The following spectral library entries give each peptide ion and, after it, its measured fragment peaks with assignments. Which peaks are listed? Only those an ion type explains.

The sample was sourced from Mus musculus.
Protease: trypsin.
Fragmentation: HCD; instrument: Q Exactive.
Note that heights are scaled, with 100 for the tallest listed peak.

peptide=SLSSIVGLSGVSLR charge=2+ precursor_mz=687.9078
173.129; 62 a2+ | 175.119; 28 y1+ | 201.124; 69 b2+ | 270.146; 24 b3-H2O+ | 288.157; 12 b3+
357.177; 36 b4-H2O+ | 375.187; 10 b4+ | 470.262; 22 b5-H2O+ | 488.272; 8 b5+ | 531.322; 22 y5+
618.359; 24 y6+ | 731.431; 12 y7+ | 788.465; 81 y8+ | 887.530; 100 y9+ | 1000.614; 13 y10+
1174.670; 11 y12+
Confidence: 99%

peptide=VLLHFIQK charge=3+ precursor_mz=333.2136
72.081; 100 immonium V | 84.045; 6 immonium Q-NH3 | 84.081; 13 immonium K-NH3 | 86.097; 79 immonium L/I | 101.071; 5 immonium Q
110.072; 19 immonium H | 120.081; 15 immonium F | 129.102; 21 y1-H2O+ | 130.087; 9 y1-NH3+ | 147.113; 14 y1+
185.165; 13 a2+ | 213.162; 2 b2+ | 223.155; 2 internal LH-CO | 251.151; 10 internal LH | 257.162; 3 y2-H2O+
258.145; 6 y2-NH3+ | 275.172; 4 y2+ | 285.135; 6 internal HF | 328.181; 2 y5-NH3++ | 336.696; 22 y5++
364.234; 6 internal LLH | 388.257; 4 y3+ | 389.219; 2 internal FIQ | 393.238; 9 y6++ | 398.219; 10 internal LHF
449.781; 4 y7++ | 511.304; 3 internal LLHF | 535.326; 8 y4+ | 672.387; 7 y5+
Confidence: 99%

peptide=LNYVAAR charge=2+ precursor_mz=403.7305
72.081; 15 immonium V | 86.097; 100 immonium L/I | 87.055; 3 immonium N | 112.087; 5 immonium R-NH3 | 136.076; 11 immonium Y
158.092; 4 y1-NH3+ | 175.119; 21 y1+ | 200.139; 4 a2+ | 211.108; 6 b2-NH3+ | 228.134; 14 b2+
229.131; 5 y2-NH3+ | 246.157; 3 y2+ | 317.194; 15 y3+ | 416.262; 10 y4+ | 579.326; 16 y5+
676.342; 3 y6-NH3+ | 693.370; 8 y6+
Confidence: 99%

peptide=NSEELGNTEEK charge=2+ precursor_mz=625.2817
87.056; 26 a1+ | 102.055; 41 immonium E | 129.102; 51 y1-H2O+ | 130.087; 20 y1-NH3+ | 147.113; 46 y1+
171.113; 11 internal LG | 174.088; 65 a2+ | 184.073; 17 b2-H2O+ | 185.056; 16 b2-NH3+ | 189.087; 15 internal SE-CO
202.083; 89 b2+ | 216.098; 15 internal NT | 217.082; 21 internal SE | 258.145; 15 y2-H2O+ | 259.094; 17 internal EE
276.156; 20 y2+ | 313.115; 22 b3-H2O+ | 314.099; 11 b3-NH3+ | 331.125; 34 b3+ | 346.125; 13 internal SEE
442.156; 11 b4-H2O+ | 443.145; 11 b4-NH3+ | 460.168; 20 b4+ | 506.247; 16 y4+ | 602.281; 42 y5-H2O+
620.289; 14 y5+ | 677.312; 100 y6+ | 790.396; 72 y7+ | 901.421; 15 y8-H2O+ | 919.439; 49 y8+
1030.462; 13 y9-H2O+ | 1048.484; 37 y9+
Confidence: 99%

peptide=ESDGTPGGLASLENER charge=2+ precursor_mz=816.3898
141.066; 4 internal GT-H2O | 159.077; 4 internal GT | 175.119; 6 y1+ | 199.072; 6 b2-H2O+ | 217.084; 4 b2+
304.161; 5 y2+ | 472.169; 20 b5-H2O+ | 490.177; 6 b5+ | 547.249; 8 y4+ | 571.792; 44 y11++
747.366; 8 y6+ | 818.402; 18 y7+ | 931.497; 9 y8+ | 988.506; 8 y9+ | 1045.529; 13 y10+
1142.582; 100 y11+
Confidence: 99%